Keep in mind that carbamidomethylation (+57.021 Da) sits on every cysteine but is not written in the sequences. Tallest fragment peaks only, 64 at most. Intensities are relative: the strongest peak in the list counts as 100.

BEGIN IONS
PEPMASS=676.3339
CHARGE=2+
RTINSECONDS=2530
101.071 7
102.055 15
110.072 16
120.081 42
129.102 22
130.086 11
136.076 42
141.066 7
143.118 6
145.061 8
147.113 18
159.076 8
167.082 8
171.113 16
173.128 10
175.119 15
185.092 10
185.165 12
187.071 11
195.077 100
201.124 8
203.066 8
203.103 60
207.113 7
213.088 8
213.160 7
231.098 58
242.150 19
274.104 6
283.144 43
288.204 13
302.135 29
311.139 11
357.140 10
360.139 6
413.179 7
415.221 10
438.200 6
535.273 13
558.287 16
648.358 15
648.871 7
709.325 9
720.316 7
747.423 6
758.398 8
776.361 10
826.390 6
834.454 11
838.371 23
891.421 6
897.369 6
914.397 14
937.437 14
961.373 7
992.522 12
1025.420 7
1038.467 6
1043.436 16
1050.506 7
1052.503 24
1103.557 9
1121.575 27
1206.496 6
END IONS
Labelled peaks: 147.113 is y(1) +K, 535.273 is y(5), 648.358 is y(6) +L, 747.423 is y(7) +V, 834.454 is y(8) +S, 992.522 is y(10) +GT, 1121.575 is y(11) +E, 231.098 is b(2) +TE, 360.139 is b(3) +E, 129.102 is y(1)-H2O, 130.086 is y(1)-NH3, 1103.557 is y(11)-H2O, 213.088 is b(2)-H2O, 203.103 is a(2), 302.135 is int SVD, 102.055 is immonium E
Leading candidate: TEEGTSVLSSVDK
Assignment confidence: 99%
PTMs: none
Calculated monoisotopic mass: 1350.6515 Da
Bond coverage: 7 of 12
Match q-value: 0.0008
Precursor neutral mass: 1350.653 Da

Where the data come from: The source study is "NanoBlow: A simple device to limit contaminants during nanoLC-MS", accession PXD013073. Sample: Mus musculus. Conditions of this sample: material: brain tryptic digest; dose: 100 ng peptide injected. Proteins were proteolysed with trypsin. Instrument used: Q Exactive. Fragmentation used: HCD.